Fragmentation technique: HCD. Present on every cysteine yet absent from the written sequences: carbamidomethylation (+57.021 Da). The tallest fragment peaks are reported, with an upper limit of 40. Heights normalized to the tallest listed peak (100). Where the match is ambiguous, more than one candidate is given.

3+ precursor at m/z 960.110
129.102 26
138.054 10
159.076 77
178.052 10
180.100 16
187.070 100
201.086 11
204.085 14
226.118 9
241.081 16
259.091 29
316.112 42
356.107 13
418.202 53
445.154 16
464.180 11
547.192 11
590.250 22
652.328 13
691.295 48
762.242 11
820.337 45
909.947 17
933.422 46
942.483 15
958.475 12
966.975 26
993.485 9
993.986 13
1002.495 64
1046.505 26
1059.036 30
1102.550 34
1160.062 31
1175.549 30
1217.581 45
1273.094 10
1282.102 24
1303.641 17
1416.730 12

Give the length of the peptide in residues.
It contains 26 residues.

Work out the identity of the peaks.
418.202 (y3), 590.250 (y5), 691.295 (y6), 820.337 (y7), 933.422 (y8), 1046.505 (y9), 1175.549 (y10), 1303.641 (y11), 652.328 (y11 2+), 1416.730 (y12), 909.947 (y16 2+), 966.975 (y17 2+), 1002.495 (y18 2+), 1059.036 (y19 2+), 1102.550 (y20 2+), 1160.062 (y21 2+), 1217.581 (y22 2+), 1282.102 (y23 2+), 187.070 (b2), 316.112 (b3), 445.154 (b4), 762.242 (b7), 993.485 (y18-H2O 2+), 993.986 (y18-NH3 2+), 1273.094 (y23-H2O 2+), 159.076 (a2), 201.086 (int AE), 241.081 (int EE-H2O), 259.091 (int EE)

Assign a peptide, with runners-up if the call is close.
  DAEEDDSLANSSDLLKELLETGDNRE (0.99)

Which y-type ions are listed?
y3, y5, y6, y7, y8, y9, y10, y11, y12, y16, y17, y18, y19, y20, y21, y22 and y23.